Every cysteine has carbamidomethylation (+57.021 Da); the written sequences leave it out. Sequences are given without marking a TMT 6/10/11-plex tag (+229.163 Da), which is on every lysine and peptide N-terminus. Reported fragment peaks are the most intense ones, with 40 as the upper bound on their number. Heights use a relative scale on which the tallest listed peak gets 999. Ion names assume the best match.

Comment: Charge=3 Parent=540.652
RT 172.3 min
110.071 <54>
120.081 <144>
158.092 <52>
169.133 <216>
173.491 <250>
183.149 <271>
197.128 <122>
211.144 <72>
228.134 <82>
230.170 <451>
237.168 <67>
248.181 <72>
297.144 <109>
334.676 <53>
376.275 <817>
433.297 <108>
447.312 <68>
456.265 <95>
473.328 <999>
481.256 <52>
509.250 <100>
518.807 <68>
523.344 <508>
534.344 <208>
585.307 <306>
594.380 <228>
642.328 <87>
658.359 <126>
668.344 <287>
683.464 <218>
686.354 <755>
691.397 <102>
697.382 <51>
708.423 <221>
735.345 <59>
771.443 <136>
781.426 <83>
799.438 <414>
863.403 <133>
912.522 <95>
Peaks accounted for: y1 376.275, y2 523.344, y3 594.380, y4 708.423, b2 456.265, b3 585.307, b4 686.354, b5 799.438, b6 912.522, y4-NH3 691.397, b4-H2O 668.344, b5-H2O 781.426, a4 658.359, a5 771.443, int(LN) 228.134, imm(F) 120.081, intact tag 230.170
Candidate sequences: {"PEETILNAFK": 0.99}
Bond coverage: 8 of 9 | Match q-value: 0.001 | Cleavage: one end was not made by the enzyme

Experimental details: The sample was taken from Sus scrofa domesticus. Proteins were subjected to digestion with trypsin. Acquisition details: instrument Orbitrap Fusion, fragmentation HCD.